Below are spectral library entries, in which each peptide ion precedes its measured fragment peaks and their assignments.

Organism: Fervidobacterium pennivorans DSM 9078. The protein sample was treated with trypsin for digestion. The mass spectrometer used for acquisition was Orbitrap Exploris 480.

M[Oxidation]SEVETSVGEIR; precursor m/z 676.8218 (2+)
120.0808 3
125.0708 2
129.1021 12
130.0864 4
143.0814 7
147.1128 7
153.0658 5
158.0920 2 y1-NH3
166.0526 2
171.0763 15 b2-CH4SO
175.1189 18 y1
183.1127 4
189.0692 3
195.0758 3
199.0711 3
201.1229 4 internal EV-CO
207.0796 21 a2
211.1073 2 internal EV-H2O
213.0869 4 internal ET-H2O
215.1389 14 internal EI-CO
216.0980 3
217.0612 7 b2-H2O
226.5523 5
227.0653 2
228.1339 3
229.1170 4 internal EV
231.0974 9 internal ET
235.0746 68 b2
241.0820 5
242.0781 5
243.1336 11 internal EI
244.0936 2
248.1606 8
254.0780 4
259.0928 6
260.1018 2
270.1449 2
271.1768 2 y2-NH3
272.0881 3
275.1708 4
280.1293 2
282.1080 7
288.2027 23 y2
298.1397 5 internal SEV-H2O
300.1188 12 b3-CH4SO
308.1223 2
316.0967 2
316.1501 3 internal SEV
326.1329 4
346.1064 10 b3-H2O
354.1227 2
359.1935 2
364.1170 50 b3
377.2032 2
399.1852 5 b4-CH4SO
403.2667 3
415.1756 5
417.1762 8
427.1755 2
435.1892 7 a4
445.1775 4 b4-H2O
457.2406 2 y4-NH3
463.1845 8 b4
464.1820 2
474.2684 21 y4
510.2174 2
516.3491 2
528.2273 2 b5-CH4SO
546.7910 3
573.3347 12 y5
585.2660 2
592.2276 2 b5
635.8133 2
644.8278 2
658.2974 3
660.3676 30 y6
668.3207 2
717.3925 2
718.4067 8
720.3906 2
743.4042 3 y7-H2O
761.4144 61 y7
819.3817 2
865.4783 4
872.4472 14 y8-H2O
890.4570 100 y8
971.5144 3 y9-H2O
979.5232 4
989.5248 69 y9
1091.5356 2
1092.5710 6
1100.5579 9 y10-H2O
1108.5619 5
1109.5654 5
1118.5681 31 y10
1187.5875 4 y11-H2O
1197.5686 2
1205.6000 17 y11
1215.5836 9
1238.6121 2
Match confidence: very strong, 99%

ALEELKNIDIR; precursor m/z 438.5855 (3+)
120.0809 9
129.0650 2
129.1021 90
130.0499 16
130.0859 3
136.0755 48
139.0505 4
143.0811 2
143.1180 6
147.1129 8
157.0606 7
157.1334 93 a2
161.0926 4
171.0775 2
171.1130 6
173.1277 3
175.0712 27
175.1186 27 y1
185.1281 24 b2
189.0876 3
201.1231 9
203.0663 8
215.1389 9
226.1193 6
226.5313 11
226.5632 37
231.0976 9
237.1231 30
239.0661 3
239.6472 10
240.0990 2
241.0803 4
242.1863 15
243.1341 8
244.1310 4
249.1605 11
258.1441 3
259.0909 16
265.1173 6
270.1922 3 y2-H2O
271.1759 3 y2-NH3
273.4803 5
286.1039 4
288.2027 100 y2
289.1686 3
316.1293 3
334.1393 4
354.1623 2 internal LEE-H2O
356.2283 3 internal LKN
357.2127 6
361.1898 7
372.1769 5 internal LEE
379.7285 5 y6^2
386.5404 4
386.8737 5
392.2140 3
401.2040 12
403.2307 10 y3
409.7163 93
429.9097 4
436.2708 6 y7^2
457.2499 3
462.2326 8
466.2589 61
468.2493 3
471.2590 5 internal KNID
478.2812 4
484.2656 7
491.7854 4 y8-H2O^2
516.3132 9 y4
517.9492 3
520.2717 3
523.7716 35
529.2752 4
546.9611 3
556.3076 11
565.3164 11 y9^2
579.2991 5
584.3396 4
587.8199 44
591.2766 8
596.3043 4
621.3232 3
630.3549 35 y5
644.3625 32
662.3224 6
704.3534 12
721.3746 3
725.8920 10
746.3360 4
758.4505 20 y6
761.3800 27
801.4023 8
818.4285 9
824.4122 5
842.4267 6
871.5272 10 y7
1029.5255 3
Match confidence: very strong, 99%

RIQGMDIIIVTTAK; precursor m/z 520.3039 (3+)
120.0807 15
129.1020 19 y1-H2O
130.0862 7 y1-NH3
136.0755 13
143.1176 1
147.1127 14 y1
149.0450 1
155.0813 1
157.1333 1
161.0740 1
166.0864 1
169.1333 1
171.1124 1
173.1283 2
175.1191 2
183.1126 2
183.1491 2
185.0922 3
185.1290 2
185.1644 6 internal IV-CO
199.1081 4
199.1801 10 internal II-CO
200.1390 3 y2-H2O
201.1231 6 y2-NH3
211.1443 1
213.1590 4 internal IV
215.1388 2
217.1361 4
218.1502 10 y2
226.1549 1
226.5313 3
226.5630 7
227.1022 3
227.1751 5 internal II
229.1183 2 internal DI
235.1438 3
237.1230 4
240.1342 2
243.1368 1
244.1646 5
245.1303 1
255.6611 1
256.1295 3
260.1966 2
261.1589 2
265.1190 2
266.1508 1
270.1916 2 b2
284.1603 3
296.1981 1
299.0620 2
300.1554 1
301.1889 1 y3-H2O
304.0958 3 internal GMD
319.1973 11 y3
351.1738 2 b6^2
355.1990 3
358.2115 2
373.2066 1 internal VTTA
393.7180 1
397.2469 3
398.2500 6 b3
402.2337 1 y4-H2O
415.2524 1 internal IVTT
420.2450 22 y4
427.2793 1 a4
450.2689 1
455.2723 11 b4
468.2806 2
475.2701 2
486.2924 1
501.3016 1 y5-H2O
556.2193 1
558.3160 3 a5
569.2849 1 b5-NH3
586.3120 6 b5
602.3282 1
605.3082 1
614.3853 1 y6-H2O
629.3588 4
631.3414 1
632.3969 42 y6
663.3493 1
669.3065 2
684.3120 3 b6-NH3
701.3388 100 b6
728.4131 1
745.4806 17 y7
775.4097 2
782.3951 1
786.4340 2 a7
793.4265 1
794.4235 2
814.4222 43 b7
858.5555 1
899.5108 7 a8
927.5084 16 b8
944.5348 3
973.5981 1 y9
1040.5931 2 b9
Match confidence: very strong, 99%

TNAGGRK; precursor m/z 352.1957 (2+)
129.0659 30 internal AG
129.1024 12 y1-H2O
140.0812 4
153.0656 4
158.0924 11
170.0055 4
171.0769 19
172.0718 7
175.1195 7
181.0614 9
188.1033 9 a2
198.0875 8 b2-H2O
199.0713 12 b2-NH3
216.0977 57 b2
226.5527 44
242.1147 7
244.6503 14 y5^2
245.1460 7
249.6449 5
276.8928 4
279.6613 5
287.1353 5 b3
288.6588 10
289.1626 11
291.6021 5
293.1588 12 y6-NH3^2
301.6740 26 y6^2
303.2148 5 y2
312.6674 4
315.9035 5
334.6802 6
335.1741 7
343.6819 21 p-NH3^2
344.1750 29
360.1950 27
417.2565 64 y4
457.2169 6
471.2711 7 y5-NH3
474.2401 6
488.2943 100 y5
574.9115 4
576.3019 7
585.3141 33 y6-NH3
602.3346 21 y6
613.3044 25
639.0589 5
681.4422 6
Match confidence: strong, 90%